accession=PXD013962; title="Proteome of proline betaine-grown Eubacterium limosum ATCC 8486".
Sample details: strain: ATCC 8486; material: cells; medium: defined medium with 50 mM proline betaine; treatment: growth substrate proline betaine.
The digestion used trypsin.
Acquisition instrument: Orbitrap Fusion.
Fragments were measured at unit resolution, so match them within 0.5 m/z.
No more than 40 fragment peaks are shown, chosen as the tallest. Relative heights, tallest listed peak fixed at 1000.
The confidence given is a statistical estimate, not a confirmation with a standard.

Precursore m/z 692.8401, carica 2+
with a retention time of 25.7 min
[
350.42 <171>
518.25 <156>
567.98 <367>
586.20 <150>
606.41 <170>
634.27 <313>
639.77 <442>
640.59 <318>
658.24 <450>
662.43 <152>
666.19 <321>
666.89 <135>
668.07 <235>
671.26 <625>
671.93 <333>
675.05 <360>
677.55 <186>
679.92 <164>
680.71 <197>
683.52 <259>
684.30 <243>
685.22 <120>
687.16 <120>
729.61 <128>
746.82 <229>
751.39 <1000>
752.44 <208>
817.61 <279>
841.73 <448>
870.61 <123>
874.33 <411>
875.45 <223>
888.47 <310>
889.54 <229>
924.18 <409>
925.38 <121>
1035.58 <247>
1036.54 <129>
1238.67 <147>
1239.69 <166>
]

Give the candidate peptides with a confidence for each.
SYVFHPYNMVK
Match confidence: 0.99

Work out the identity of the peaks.
751.39 y6, 567.98 y9++, 634.27 b5, 888.47 y7, 1035.58 y8, 752.44 y6 isotope, 350.42 b3, 518.25 y8++, 1238.67 b10, 1036.54 y8 isotope